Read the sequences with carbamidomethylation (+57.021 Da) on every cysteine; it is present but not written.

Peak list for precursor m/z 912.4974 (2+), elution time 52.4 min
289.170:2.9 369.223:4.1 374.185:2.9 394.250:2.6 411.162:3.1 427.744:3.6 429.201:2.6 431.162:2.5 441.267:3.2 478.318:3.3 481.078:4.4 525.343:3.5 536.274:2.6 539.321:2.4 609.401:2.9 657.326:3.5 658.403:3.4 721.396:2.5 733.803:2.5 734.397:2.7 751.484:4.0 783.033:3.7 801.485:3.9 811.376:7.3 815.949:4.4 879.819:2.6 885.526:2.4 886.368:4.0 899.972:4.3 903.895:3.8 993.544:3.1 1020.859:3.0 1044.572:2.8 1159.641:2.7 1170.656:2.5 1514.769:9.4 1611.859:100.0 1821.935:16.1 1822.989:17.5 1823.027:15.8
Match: LVPPGGLAEFPDAVLNSK
How sure: low
Could also be: VGGVLAMSRAFGNRM(ox)LK with an M+1 precursor [very low]
The fragments do not clearly separate these candidates.
Identified fragments (first sequence): 1514.769 [y15], 1611.859 [y16]

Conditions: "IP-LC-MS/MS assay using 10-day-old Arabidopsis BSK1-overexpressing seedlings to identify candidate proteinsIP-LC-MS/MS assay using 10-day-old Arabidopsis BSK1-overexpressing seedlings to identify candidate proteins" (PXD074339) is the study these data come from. Taxonomy: Arabidopsis thaliana. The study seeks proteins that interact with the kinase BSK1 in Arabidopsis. Conditions of this sample: material: seedlings; time: 10 days; extract: anti-GFP immunoprecipitation. Peptides were produced with trypsin as the protease. The instrument in this experiment was timsTOF Pro; ions were fragmented by CID.